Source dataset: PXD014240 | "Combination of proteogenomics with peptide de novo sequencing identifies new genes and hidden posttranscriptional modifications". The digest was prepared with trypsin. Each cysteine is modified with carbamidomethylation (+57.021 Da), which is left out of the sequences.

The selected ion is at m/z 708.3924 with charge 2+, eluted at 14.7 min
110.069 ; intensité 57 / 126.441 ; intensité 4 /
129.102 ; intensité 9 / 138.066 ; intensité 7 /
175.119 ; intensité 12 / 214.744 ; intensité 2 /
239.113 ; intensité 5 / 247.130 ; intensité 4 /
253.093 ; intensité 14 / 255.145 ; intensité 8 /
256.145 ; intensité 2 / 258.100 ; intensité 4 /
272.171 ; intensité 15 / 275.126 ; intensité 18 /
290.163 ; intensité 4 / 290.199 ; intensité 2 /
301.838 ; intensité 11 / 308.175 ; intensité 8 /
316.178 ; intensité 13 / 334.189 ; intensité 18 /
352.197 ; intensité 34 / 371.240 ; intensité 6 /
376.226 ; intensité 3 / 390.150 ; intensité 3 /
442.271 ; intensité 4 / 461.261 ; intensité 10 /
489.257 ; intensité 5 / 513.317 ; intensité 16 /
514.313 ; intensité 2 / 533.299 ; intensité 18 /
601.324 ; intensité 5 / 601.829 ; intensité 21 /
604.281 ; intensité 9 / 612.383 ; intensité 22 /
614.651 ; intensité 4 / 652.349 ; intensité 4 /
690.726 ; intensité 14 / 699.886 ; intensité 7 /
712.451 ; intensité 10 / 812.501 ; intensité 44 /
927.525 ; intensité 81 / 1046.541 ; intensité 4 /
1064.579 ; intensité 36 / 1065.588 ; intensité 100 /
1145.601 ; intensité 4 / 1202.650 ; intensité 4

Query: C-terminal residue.
R, arginine.

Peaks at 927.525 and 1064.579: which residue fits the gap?
A difference of 137.054 is observed; it matches histidine (H), residue mass 137.059.

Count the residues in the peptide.
Peptide length = 13 residues.

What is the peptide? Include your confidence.
LTHHDTVVAAVPR
Est. probability: 0.99
Lower-ranked matches: n/a

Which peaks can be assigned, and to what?
175.119 = y1, 272.171 = y2, 371.240 = y3, 442.271 = y4, 513.317 = y5, 612.383 = y6, 812.501 = y8, 927.525 = y9, 1064.579 = y10, 601.324 = y11++, 352.197 = b3, 489.257 = b4, 604.281 = b5, 255.145 = y2-NH3, 334.189 = b3-H2O, 461.261 = a4, 699.886 = prec-NH3++, 239.113 = internal TH, 247.130 = internal HH-CO, 253.093 = internal HD, 275.126 = internal HH, 390.150 = internal HHD, 110.069 = immonium H

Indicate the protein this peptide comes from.
Protein phosphatase PP2A regulatory subunit B (SMACR_04241, A0A8S8ZUE0), residues 168 to 180.

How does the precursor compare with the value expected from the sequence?
The error is +1.5 ppm, given a calculated m/z of 708.3913.

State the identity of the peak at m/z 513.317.
Ion y5 is the peak at m/z 513.317: the last 5 residues (AAVPR), charge 1+.